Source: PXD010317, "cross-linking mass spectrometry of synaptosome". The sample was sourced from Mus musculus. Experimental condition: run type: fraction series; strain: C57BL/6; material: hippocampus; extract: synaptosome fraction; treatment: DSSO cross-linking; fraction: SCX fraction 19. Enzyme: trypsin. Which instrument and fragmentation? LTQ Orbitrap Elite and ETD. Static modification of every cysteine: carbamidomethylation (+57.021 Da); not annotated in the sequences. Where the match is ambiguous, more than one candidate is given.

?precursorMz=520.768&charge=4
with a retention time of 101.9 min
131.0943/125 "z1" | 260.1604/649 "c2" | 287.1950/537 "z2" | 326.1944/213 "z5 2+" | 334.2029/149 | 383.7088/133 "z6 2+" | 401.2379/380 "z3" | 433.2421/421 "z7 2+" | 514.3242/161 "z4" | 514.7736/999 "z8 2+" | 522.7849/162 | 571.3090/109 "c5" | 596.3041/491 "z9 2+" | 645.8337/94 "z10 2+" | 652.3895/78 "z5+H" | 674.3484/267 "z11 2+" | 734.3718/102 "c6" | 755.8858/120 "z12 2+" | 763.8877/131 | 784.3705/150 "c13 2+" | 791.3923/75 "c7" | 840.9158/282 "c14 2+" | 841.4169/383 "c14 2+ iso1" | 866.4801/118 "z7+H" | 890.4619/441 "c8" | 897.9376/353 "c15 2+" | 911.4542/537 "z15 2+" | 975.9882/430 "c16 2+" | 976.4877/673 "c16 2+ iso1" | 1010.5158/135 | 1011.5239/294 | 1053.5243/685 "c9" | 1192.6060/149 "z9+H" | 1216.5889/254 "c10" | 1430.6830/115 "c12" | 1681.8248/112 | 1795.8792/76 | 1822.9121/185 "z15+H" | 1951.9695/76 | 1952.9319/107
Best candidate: IEDPVYGVYYVDHINRK [confident, 99%]
Elemental formula: C96H142N24O28; Calculated monoisotopic mass: 2079.0425 Da; Explained intensity: 89%; Backbone bonds with an ion: 13 of 16; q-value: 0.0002; Measured neutral mass: 2079.043 Da